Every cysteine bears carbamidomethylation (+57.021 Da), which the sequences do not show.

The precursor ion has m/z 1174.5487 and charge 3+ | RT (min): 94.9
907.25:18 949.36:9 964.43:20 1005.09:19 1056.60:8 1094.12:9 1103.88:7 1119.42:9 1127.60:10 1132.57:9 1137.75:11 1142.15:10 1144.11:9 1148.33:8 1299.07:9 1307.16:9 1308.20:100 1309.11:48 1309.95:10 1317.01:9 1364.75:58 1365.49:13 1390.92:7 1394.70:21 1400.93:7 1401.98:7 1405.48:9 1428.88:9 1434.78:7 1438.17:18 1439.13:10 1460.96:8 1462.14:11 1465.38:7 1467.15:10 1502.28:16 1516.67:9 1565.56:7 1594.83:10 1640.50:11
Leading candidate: IEFEQFLPM(ox)MQAISNNKDQGGYEDFVEGLR (tentative, 45%); or IEFEQFLPMM(ox)QAISNNKDQGGYEDFVEGLR (tentative, 45%)
Positional isomers that this scan does not fully resolve.
Annotated peaks under the best match:
964.43,y8 or y17^2
1056.60,y19^2
1094.12,y28^3
1127.60,y9
1308.20,y23^2
1364.75,y24^2
1438.17,y25^2
1502.28,y26^2
1594.83,b13
1640.50,y28^2

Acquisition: For digestion, trypsin was used. Fragmented by CID. Expect fragment mass errors of up to 0.5 m/z.